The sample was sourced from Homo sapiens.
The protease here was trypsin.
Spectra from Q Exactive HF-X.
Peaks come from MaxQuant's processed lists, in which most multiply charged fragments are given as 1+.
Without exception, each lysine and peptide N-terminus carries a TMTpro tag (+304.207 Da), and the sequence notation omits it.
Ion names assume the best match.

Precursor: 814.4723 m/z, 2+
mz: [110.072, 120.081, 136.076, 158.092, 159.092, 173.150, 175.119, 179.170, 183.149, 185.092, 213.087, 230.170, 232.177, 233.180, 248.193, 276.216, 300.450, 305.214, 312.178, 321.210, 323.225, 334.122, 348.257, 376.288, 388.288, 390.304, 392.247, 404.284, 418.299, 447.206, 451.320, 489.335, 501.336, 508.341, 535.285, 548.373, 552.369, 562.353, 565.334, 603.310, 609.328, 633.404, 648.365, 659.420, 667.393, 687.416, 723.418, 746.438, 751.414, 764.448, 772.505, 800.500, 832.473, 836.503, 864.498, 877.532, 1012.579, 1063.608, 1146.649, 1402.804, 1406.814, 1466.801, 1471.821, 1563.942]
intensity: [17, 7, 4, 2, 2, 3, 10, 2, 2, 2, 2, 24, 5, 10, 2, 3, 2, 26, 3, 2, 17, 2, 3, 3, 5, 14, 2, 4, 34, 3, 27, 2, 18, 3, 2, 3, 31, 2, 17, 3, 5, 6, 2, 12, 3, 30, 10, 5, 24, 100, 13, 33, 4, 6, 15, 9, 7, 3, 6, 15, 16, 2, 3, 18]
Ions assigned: 451.320 -> y1; 552.369 -> y2; 667.393 -> y3; 764.448 -> y4; 877.532 -> y5; 1063.608 -> y6; 418.299 -> b1; 565.334 -> b2; 751.414 -> b3; 864.498 -> b4; 746.438 -> y4-H2O; 1146.649 -> y7-CH4SO; 501.336 -> b2-CH4SO; 687.416 -> b3-CH4SO; 800.500 -> b4-CH4SO; 1012.579 -> b6-CH4SO; 390.304 -> a1; 723.418 -> a3; 836.503 -> a4; 185.092 -> internal PD-CO; 213.087 -> internal PD; 334.122 -> internal M[+15.9949]W; 447.206 -> internal M[+15.9949]WI; 159.092 -> imm(W); 305.214 -> tag ion
Peptide matches:
1. LM[+15.9949]WIPDTK (confident, 99%)
Chemical formula: C63[13C]14H124N12[15N]4O19S
Intensity explained: 64%
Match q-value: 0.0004
Measured neutral mass: 1626.930 Da